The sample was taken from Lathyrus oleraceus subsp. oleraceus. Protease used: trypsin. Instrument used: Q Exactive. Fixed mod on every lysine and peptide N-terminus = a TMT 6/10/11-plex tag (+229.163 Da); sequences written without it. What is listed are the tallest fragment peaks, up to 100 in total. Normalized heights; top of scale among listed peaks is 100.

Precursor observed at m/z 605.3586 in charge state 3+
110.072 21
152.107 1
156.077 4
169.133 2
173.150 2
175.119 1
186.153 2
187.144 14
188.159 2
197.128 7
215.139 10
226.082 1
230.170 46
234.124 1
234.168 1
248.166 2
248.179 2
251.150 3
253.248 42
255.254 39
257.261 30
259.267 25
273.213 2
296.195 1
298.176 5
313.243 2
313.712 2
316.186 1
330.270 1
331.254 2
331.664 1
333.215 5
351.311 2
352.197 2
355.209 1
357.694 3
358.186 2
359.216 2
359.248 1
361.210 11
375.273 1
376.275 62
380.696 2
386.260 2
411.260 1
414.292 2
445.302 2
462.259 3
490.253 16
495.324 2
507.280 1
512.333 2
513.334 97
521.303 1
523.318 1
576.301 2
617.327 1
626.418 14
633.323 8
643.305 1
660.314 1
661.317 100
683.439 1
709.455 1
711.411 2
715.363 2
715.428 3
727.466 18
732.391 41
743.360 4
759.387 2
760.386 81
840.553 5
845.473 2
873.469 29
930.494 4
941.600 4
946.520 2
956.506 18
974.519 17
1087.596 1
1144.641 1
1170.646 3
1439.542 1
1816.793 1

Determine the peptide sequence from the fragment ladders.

The precursor, m/z 605.3586 with charge state 3+, has neutral mass 1813.054 Da.

The y-ion series, read from the C-terminus, with a start of 19.018 (water plus a proton):
y1 376.275: +357.257 = K(+229.16)
y2 513.334: +137.059 = H
y3 626.418: +113.084 = L/I
y4 727.466: +101.048 = T
y5 840.553: +113.087 = L/I
y6 941.600: +101.047 = T
Interval from the last y ion to the full peptide (MH+): 872.46 = a gap, not read here

Here is the b series, read from the N-terminus and starting from a proton (1.007):
b1 361.210: +360.203 = M with the terminal +229.16
b2 490.253: +129.043 = E
b4 661.317: +171.064 = a gap (could be G + N, in either order)
b5 760.386: +99.069 = V
b6 873.469: +113.083 = L/I
b7 974.519: +101.050 = T
b8 1087.596: +113.077 = L/I

These singly charged ions give only part of the sequence: ME{171.064}VLTLTLHK. Any L could be I.

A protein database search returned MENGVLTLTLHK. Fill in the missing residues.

NG accounts for the 171.064 gap (calc. 171.064).
Calculated mass 1813.054 Da; observed 1813.054 Da.

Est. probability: 99%
Marked peaks: 110.072 is immonium H, 187.144 is int(LT-CO), 197.128 is int(LT-H2O), 215.139 is int(LT), 230.170 is intact tag, 251.150 is int(LH), 298.176 is int(TLT-H2O), 313.712 is y3^2, 316.186 is int(TLT), 333.215 is a1, 352.197 is int(TLH), 359.248 is y1-NH3, 361.210 is b1, 376.275 is y1, 462.259 is a2, 490.253 is b2, 495.324 is y2-H2O, 513.334 is y2, 576.301 is a3, 626.418 is y3, 633.323 is a4, 643.305 is b4-H2O, 661.317 is b4, 709.455 is y4-H2O, 727.466 is y4, 732.391 is a5, 743.360 is b5-NH3, 760.386 is b5, 840.553 is y5, 845.473 is a6, 873.469 is b6, 941.600 is y6, 946.520 is a7, 956.506 is b7-H2O, 974.519 is b7, 1087.596 is b8, 1170.646 is b9-H2O